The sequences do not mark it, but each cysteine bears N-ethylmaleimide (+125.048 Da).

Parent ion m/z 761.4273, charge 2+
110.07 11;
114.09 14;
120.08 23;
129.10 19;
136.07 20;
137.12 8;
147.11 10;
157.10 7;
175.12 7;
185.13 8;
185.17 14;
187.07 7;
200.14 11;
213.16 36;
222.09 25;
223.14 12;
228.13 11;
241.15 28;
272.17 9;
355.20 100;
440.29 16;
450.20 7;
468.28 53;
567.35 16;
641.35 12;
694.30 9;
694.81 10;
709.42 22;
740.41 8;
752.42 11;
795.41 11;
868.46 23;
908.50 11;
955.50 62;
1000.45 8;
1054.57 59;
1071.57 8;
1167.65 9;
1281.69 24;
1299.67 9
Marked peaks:
mz,ion
147.11,y1 +K
740.41,y7
868.46,y9 +GA
955.50,y10 +S
1054.57,y11 +V
1167.65,y12 +I
1281.69,y13 +N
641.35,y13^2
241.15,b2 +(ac)-VV
355.20,b3 +N
468.28,b4 +I
567.35,b5 +V
129.10,y1-H2O
223.14,b2-H2O
114.09,a1
213.16,a2
440.29,a4
752.42,p-H2O^2
185.13,internal AL
200.14,internal NI-CO
228.13,internal NI
110.07,H immonium
Match: (ac)-VVNIVSGALNHAASK
Est. probability: 0.80
Observed mass: 1520.840 Da

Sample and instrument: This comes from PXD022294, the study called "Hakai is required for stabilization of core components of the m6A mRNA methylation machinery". The origin of the sample is Drosophila melanogaster. Conditions of this sample: strain: S2R+; material: cells; silac mix: Hakai knockdown (heavy) vs lacZ control knockdown (light), forward. The protease used was trypsin. The instrument in this experiment was Q Exactive Plus; ions were fragmented by HCD.